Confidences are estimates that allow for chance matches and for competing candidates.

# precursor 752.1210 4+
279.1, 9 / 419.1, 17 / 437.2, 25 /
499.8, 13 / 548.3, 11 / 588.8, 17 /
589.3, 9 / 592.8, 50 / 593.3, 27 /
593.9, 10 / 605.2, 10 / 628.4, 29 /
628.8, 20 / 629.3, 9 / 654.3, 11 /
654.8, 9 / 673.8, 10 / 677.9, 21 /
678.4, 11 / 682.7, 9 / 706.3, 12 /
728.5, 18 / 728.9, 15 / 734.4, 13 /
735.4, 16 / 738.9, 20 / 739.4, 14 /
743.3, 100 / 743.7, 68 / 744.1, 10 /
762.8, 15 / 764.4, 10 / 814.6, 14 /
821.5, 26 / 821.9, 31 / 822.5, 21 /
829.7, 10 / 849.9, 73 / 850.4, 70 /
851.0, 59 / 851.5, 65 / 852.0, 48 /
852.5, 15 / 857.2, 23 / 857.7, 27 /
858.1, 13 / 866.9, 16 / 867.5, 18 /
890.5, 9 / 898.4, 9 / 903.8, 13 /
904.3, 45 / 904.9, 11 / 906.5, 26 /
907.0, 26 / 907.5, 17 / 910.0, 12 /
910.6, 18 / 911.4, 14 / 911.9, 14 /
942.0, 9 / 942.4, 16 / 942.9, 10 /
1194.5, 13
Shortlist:
1) YDSAPATDGSGTALGWTVAWK[+304.2054]NNYR - 0.99
Theoretical neutral mass: 3004.4622 Da | Error: -2.4 ppm | Matched intensity: 28% | Bonds covered: 12 of 24 | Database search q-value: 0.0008 | Residues whose order the peaks leave open: Y1-D2, S3-A4, P5-A6, D8-T12, V18-A19, K21-R25
Fragment ions: 499.8 -> y5^2, 592.8 -> y6^2, 677.9 -> y8^2, 728.5 -> y9^2, 821.9 -> y10^2, 849.9 -> y11^2, 907.0 -> y12^2, 942.0 -> y13^2, 910.0 -> y23^3, 279.1 -> b2, 437.2 -> b4, 605.2 -> b6, 706.3 -> b7, 1194.5 -> b13, 654.3 -> b14^2, 682.7 -> b15^2, 548.3 -> y4-H2O, 419.1 -> b4-H2O, 628.4 -> y7^2 or y13^3

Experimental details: The sample was prepared from Homo sapiens. Experimental condition: material: brain frontal lobe extract; clinical group: non-dementia postmortem; extract: streptavidin affinity capture eluate with biotinylated somatostatin peptide baits; mixed baits: SST28, SST14, SST14Δ7–10 control. Proteolysis: trypsin. Fragment spectra were generated by CID and measured on Orbitrap Fusion ETD. MS2 resolution: low (0.5 m/z tolerance).